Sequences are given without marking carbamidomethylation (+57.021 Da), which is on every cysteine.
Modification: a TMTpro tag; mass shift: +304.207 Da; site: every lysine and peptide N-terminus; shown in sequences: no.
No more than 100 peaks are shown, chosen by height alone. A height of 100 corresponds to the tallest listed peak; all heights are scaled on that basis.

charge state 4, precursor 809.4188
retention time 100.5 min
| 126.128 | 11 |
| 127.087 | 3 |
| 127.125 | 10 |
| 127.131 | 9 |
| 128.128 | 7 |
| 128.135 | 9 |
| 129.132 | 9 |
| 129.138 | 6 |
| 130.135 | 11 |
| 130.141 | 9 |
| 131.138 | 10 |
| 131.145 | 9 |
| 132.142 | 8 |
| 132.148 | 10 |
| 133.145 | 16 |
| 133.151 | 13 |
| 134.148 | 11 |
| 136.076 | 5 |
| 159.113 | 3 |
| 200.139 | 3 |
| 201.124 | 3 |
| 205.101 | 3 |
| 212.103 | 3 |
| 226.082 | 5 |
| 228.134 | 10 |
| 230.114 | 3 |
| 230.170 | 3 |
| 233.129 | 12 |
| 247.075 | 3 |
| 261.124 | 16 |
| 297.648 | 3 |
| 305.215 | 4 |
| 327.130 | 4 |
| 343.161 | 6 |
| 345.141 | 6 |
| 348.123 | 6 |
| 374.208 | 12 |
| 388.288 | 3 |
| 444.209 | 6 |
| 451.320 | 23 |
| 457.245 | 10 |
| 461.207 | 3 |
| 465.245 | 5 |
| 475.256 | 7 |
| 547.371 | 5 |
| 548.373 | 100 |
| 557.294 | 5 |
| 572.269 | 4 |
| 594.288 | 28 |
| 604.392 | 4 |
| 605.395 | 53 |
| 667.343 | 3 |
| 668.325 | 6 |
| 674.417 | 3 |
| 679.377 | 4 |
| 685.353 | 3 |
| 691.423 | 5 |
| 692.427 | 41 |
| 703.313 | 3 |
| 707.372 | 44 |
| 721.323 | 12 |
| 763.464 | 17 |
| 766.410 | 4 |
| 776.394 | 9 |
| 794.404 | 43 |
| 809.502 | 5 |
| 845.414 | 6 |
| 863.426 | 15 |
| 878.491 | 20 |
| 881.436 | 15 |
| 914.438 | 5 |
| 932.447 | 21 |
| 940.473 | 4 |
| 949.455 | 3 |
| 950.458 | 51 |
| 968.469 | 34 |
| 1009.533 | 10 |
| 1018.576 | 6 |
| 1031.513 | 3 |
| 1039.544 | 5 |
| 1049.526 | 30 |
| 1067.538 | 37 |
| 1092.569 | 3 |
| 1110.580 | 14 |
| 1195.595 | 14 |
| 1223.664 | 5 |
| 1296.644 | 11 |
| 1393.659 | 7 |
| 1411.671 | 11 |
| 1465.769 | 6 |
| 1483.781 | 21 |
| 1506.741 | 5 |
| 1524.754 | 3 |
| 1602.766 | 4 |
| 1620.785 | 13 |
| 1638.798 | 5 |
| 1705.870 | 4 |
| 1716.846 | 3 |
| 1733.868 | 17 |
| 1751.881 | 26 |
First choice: CELSSSVQTDINLPYLTMDASGPK (0.99)
Chemical formula: C127[13C]14H230N30[15N]4O47S2
Monoisotopic mass: 3233.6445 Da
Matched intensity: 89%
Bond coverage: 22 of 23
Precursor neutral mass: 3233.646 Da
Stretches of unproven order: P14-Y15
Fragment annotation:
mz,ion
126.128,reporter ion
127.125,reporter ion
127.131,reporter ion
128.128,reporter ion
128.135,reporter ion
129.132,reporter ion
129.138,reporter ion
130.135,reporter ion
130.141,reporter ion
131.138,reporter ion
131.145,reporter ion
132.142,reporter ion
132.148,reporter ion
133.145,reporter ion
133.151,reporter ion
134.148,reporter ion
136.076,immonium Y
200.139,internal VQ-CO
201.124,internal LS
212.103,internal QT-H2O
228.134,internal VQ
230.114,internal QT
233.129,internal PY-CO
247.075,internal MD
261.124,internal PY
305.215,intact tag
327.130,internal QTD-H2O
343.161,internal DIN
345.141,internal QTD
348.123,internal TMD
374.208,internal LPY
444.209,internal VQTD
451.320,y1
461.207,internal LTMD
465.245,b1
475.256,internal PYLT
548.373,y2
594.288,b2
605.395,y3
674.417,y4-H2O
679.377,a3
685.353,y10-NH3^2
692.427,y4
707.372,b3
721.323,internal PYLTMD
763.464,y5
766.410,a4
776.394,b4-H2O
794.404,b4
863.426,b5-H2O
878.491,y6
881.436,b5
940.473,a6
950.458,b6-H2O
968.469,b6
1009.533,y7
1039.544,a7
1049.526,b7-H2O
1067.538,b7
1092.569,y8-H2O
1110.580,y8
1195.595,b8
1223.664,y9
1296.644,b9
1393.659,b10-H2O
1411.671,b10
1465.769,y11-H2O
1483.781,y11
1506.741,b11-H2O
1524.754,b11
1620.785,b12-H2O
1638.798,b12
1733.868,b13-H2O
1751.881,b13

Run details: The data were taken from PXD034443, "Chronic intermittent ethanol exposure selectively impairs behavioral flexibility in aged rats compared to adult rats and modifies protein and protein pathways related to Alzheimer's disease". This one is from Rattus norvegicus. Sample details: material: hippocampus; time: young adult (8 weeks old at start); tmt mix: ethanol gavage and water gavage rats; fraction: 2. Protease for the digest: trypsin. What were the spectra measured on? Q Exactive HF.